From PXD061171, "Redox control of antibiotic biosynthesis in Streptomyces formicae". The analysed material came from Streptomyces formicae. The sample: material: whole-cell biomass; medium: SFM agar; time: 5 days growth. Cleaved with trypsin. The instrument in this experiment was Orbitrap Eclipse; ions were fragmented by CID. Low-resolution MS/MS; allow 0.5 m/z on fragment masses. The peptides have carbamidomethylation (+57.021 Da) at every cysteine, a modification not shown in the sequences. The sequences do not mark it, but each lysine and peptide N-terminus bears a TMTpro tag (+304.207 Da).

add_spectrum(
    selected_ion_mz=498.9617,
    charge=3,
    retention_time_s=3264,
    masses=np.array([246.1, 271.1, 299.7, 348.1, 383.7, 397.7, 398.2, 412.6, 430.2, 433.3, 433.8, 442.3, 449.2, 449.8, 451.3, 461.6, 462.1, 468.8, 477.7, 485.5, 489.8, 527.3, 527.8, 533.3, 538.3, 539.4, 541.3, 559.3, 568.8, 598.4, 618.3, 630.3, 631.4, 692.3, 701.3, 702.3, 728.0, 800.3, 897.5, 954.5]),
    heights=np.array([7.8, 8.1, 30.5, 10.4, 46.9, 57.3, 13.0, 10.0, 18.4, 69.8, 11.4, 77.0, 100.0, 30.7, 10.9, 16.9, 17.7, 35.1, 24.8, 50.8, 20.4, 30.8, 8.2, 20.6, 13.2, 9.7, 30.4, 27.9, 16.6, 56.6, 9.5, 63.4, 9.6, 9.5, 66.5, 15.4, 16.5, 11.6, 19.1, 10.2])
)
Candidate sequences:
* HVGPVAAEALAR (prob. 99%)
Modified residues: only the fixed ones
Molecular formula: C60[13C]7H112N18[15N]2O18
Calculated monoisotopic mass: 1493.8639 Da
Precursor error: -0.4 ppm
Explained intensity: 73%
Cleavages seen: 10 of 11
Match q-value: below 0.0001
Source protein: DNA ligase (ligA, A0A291QFV7)
Protein positions: 562-573
Fragment ions:
  246.1 y2
  271.1 b2++
  299.7 b3++
  348.1 b4++
  397.7 b5++
  430.2 y4
  433.3 b6++
  442.3 b1
  449.2 y9++
  468.8 b7++
  477.7 y10++
  527.3 y11++
  533.3 b8++
  541.3 b2
  559.3 y5
  568.8 b9++
  598.4 b3
  630.3 y6
  631.4 y6 iso1
  701.3 y7
  702.3 y7 iso1
  800.3 y8
  897.5 y9
  954.5 y10